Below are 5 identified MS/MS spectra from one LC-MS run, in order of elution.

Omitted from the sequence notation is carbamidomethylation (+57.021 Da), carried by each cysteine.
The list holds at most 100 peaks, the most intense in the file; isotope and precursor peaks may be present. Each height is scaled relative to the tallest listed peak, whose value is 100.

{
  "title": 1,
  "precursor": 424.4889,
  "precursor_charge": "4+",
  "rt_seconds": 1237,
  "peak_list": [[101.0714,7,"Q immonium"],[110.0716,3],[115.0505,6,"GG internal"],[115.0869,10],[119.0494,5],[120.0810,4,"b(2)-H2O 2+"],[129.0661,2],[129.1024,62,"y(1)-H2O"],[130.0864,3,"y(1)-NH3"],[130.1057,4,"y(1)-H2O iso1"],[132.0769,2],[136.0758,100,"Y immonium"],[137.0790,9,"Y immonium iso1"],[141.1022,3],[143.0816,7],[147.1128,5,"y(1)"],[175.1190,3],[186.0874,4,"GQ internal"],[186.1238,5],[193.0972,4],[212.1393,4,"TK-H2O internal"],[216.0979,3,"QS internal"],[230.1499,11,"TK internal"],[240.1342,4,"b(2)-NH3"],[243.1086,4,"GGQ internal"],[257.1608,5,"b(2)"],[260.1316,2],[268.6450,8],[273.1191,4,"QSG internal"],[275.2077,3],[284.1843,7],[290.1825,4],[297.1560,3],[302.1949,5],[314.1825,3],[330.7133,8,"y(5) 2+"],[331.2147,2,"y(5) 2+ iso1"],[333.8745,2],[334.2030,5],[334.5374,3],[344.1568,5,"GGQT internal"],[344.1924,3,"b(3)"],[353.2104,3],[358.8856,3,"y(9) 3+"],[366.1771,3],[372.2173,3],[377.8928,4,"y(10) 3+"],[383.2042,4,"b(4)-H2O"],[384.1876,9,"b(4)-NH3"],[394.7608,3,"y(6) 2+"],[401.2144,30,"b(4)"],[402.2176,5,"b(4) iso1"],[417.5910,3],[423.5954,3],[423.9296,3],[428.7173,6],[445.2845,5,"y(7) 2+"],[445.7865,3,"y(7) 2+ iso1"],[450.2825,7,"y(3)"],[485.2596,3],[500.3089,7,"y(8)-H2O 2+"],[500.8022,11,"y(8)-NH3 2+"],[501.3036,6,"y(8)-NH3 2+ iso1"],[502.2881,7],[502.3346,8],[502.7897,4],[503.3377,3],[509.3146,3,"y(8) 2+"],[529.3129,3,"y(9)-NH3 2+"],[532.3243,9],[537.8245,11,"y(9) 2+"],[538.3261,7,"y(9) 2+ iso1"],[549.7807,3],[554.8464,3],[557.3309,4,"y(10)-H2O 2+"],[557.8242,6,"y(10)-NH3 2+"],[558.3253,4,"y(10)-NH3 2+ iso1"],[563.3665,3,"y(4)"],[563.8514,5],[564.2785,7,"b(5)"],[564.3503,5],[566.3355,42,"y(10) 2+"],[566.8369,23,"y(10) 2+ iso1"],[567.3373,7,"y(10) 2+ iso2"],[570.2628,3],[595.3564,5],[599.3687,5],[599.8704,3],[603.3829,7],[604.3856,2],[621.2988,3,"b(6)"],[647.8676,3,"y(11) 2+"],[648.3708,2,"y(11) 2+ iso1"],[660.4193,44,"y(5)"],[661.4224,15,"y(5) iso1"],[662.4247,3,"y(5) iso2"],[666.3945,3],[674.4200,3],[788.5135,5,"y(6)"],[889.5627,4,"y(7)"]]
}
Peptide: KQSGYGGQTKPIFRK
Conf.: 99%
PTMs: none
Looks chimeric with: AAGKGPLATGGIKK/3 at m/z 423.59, with b(2) 143.0816, y(2) 275.2077, y(5) 502.3346, b(7) 595.3564, y(6) 603.3829, b(8) 666.3945, y(7) 674.4200

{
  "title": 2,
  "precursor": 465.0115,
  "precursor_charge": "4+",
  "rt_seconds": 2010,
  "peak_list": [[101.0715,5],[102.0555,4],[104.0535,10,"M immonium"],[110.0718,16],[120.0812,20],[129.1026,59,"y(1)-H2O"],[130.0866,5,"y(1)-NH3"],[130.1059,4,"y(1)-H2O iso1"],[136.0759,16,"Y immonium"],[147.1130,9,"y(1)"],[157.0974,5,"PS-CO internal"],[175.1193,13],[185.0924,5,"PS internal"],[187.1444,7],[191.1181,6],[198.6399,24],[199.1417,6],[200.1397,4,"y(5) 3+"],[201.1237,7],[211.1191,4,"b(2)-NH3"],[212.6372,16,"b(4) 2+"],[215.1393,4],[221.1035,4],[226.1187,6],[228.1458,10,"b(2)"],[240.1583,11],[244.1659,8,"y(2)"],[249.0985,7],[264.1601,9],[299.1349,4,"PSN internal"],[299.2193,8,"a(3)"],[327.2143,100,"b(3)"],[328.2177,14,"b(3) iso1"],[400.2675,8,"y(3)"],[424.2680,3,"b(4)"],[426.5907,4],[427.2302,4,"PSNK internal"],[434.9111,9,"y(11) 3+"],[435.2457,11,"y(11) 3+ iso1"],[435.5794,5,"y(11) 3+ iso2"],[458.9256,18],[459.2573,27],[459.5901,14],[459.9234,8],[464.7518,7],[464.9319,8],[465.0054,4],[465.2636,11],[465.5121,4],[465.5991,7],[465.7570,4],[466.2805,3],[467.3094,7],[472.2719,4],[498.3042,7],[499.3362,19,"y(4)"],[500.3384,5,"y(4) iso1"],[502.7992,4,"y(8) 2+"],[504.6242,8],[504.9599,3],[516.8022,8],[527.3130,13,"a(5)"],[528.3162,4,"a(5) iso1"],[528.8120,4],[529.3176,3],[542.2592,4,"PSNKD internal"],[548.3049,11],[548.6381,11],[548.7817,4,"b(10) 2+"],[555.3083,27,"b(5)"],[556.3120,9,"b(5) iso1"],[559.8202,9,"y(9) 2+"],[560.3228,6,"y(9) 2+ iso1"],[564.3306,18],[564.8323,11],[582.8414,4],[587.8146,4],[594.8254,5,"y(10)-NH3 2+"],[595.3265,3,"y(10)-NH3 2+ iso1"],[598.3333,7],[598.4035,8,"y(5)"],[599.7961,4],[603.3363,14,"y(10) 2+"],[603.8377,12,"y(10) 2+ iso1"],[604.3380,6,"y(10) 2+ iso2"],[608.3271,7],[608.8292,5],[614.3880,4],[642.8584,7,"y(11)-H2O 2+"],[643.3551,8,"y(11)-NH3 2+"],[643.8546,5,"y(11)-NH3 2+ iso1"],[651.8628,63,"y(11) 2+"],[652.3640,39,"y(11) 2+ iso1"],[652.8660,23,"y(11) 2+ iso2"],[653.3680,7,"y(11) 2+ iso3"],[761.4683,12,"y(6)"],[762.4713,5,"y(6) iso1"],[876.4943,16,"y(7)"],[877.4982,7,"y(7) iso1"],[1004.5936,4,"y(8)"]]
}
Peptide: ARVPMPSNKDYVVRPK
Conf.: 99%
PTMs: none
From protein: Protein IWS1 homolog (IWS1, Q96ST2)
Species: Homo sapiens

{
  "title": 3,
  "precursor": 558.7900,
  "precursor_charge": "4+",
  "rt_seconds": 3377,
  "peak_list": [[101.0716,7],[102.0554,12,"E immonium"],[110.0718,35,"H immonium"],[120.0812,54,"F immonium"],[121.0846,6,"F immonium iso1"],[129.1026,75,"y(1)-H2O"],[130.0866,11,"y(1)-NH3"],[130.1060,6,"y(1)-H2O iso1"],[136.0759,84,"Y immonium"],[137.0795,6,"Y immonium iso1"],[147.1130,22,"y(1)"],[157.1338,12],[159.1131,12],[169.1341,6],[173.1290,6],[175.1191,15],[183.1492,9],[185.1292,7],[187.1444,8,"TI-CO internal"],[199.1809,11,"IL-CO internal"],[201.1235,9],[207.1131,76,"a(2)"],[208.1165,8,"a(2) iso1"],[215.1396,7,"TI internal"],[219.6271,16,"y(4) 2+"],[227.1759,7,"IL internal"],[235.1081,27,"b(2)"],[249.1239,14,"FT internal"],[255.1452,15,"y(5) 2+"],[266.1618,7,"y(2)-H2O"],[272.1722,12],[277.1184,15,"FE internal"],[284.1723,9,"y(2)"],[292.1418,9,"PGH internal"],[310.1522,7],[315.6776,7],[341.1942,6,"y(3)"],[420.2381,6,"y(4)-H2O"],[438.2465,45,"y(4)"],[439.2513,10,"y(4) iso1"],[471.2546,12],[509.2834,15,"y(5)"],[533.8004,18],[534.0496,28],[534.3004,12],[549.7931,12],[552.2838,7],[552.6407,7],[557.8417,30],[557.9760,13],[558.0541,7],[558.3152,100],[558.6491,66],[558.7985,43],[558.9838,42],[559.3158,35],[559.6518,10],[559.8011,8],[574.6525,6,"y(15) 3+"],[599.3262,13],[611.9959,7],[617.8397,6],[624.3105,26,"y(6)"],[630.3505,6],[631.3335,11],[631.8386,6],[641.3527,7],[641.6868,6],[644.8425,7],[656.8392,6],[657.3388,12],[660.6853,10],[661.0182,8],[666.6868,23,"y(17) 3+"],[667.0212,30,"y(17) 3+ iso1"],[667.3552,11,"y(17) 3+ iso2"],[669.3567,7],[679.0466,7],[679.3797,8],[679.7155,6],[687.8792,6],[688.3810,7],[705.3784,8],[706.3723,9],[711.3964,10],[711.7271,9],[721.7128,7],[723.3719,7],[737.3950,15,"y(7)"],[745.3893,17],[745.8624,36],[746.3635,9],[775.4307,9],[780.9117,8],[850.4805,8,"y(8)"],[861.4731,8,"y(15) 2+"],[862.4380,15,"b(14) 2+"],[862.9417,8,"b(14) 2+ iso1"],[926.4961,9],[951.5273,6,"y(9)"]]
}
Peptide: AYFETEKKHFTILDAPGHK
Conf.: 99%
PTMs: none
From protein: Eukaryotic peptide chain release factor GTP-binding subunit ERF3A (GSPT1, P15170)
Species: Homo sapiens

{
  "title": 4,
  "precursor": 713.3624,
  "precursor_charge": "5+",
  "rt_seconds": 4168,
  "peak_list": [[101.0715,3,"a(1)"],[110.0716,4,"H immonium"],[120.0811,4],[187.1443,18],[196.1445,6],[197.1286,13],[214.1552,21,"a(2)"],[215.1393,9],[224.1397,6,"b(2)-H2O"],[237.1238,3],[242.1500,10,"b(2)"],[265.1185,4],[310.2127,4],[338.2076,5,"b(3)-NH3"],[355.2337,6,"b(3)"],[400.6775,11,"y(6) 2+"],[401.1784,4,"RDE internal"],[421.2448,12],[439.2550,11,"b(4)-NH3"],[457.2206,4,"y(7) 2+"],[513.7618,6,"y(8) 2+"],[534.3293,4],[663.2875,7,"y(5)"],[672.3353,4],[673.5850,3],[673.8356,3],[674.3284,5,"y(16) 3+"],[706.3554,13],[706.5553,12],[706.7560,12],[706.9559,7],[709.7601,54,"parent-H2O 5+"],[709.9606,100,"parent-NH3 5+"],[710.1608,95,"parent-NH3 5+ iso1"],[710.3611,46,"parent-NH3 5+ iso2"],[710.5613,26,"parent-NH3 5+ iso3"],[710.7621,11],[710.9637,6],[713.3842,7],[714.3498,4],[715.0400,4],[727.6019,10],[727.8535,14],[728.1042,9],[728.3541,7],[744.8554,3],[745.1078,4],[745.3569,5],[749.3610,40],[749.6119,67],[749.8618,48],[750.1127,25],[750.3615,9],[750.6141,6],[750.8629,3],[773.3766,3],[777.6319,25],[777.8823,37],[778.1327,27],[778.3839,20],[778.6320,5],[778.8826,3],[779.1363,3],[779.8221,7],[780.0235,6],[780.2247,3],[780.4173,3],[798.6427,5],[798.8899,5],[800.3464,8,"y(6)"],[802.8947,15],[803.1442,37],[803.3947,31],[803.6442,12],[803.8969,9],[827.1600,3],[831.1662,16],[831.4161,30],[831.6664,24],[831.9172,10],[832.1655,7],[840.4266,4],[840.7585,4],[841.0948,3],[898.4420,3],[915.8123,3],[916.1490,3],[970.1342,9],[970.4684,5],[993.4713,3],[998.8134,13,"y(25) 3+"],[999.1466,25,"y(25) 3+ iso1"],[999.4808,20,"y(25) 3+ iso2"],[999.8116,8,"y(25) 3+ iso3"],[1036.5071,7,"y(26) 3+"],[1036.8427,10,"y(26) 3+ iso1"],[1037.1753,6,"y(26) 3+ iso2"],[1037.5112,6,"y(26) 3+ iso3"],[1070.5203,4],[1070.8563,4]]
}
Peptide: QLLTLSSELSQARDENKRTHNDIIHNENMR
Conf.: 90%
PTMs: none
From protein: Ezrin (EZR, P15311)
Species: Homo sapiens

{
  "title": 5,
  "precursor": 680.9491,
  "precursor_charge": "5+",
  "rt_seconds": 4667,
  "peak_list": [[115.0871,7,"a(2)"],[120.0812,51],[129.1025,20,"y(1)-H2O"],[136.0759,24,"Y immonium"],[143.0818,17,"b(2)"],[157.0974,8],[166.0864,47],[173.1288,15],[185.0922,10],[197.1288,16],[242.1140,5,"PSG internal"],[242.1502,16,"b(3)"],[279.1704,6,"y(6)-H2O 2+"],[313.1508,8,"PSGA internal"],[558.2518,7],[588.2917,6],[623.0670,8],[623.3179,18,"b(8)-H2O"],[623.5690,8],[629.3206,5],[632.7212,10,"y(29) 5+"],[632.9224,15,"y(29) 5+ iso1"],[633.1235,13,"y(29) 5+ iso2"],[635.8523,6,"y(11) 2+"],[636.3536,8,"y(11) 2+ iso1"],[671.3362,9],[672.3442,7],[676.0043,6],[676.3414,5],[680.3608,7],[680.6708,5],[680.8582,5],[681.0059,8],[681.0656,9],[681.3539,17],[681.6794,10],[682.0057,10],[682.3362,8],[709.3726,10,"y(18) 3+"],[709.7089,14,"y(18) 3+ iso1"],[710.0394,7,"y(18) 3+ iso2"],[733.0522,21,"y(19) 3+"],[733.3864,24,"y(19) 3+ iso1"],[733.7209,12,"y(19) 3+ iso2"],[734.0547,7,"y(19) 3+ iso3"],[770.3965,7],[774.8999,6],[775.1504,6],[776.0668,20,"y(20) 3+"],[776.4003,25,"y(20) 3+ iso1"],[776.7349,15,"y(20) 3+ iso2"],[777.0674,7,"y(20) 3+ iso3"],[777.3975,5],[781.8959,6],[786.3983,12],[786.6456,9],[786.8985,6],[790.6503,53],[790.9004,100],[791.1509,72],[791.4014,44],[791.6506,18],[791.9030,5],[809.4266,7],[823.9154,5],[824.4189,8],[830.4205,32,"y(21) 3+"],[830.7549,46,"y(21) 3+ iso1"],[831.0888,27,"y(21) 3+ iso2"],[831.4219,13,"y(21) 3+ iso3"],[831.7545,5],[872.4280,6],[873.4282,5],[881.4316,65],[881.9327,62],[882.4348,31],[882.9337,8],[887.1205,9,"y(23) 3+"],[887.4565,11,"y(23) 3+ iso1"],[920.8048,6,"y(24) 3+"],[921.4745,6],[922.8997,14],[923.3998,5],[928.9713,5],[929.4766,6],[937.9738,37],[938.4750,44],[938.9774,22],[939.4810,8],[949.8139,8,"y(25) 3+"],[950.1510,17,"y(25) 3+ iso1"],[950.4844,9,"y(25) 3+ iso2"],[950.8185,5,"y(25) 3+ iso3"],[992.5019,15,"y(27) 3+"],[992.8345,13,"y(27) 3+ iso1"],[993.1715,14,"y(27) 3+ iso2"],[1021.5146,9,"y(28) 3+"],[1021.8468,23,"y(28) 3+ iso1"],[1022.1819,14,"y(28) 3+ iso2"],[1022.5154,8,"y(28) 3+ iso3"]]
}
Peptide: AAVPSGASTGIYEALELRDNDKTRYM[Oxidation]GKGVSK
Conf.: 90%
PTMs: oxidation on M26
From protein: Alpha-enolase (ENO1, P06733)
Species: Homo sapiens

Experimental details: The sample derives from Homo sapiens. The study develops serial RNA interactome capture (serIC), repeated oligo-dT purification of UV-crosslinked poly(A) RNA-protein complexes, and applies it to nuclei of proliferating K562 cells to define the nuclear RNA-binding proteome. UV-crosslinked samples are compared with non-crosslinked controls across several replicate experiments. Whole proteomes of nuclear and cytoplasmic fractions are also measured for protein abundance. Experimental condition: strain: K562; material: cytoplasmic fraction; extract: total protein; method: nanoLC-MS/MS Q Exactive Plus, data-dependent; fraction: unfractionated. Proteins were digested with trypsin. The data were collected using HCD fragmentation.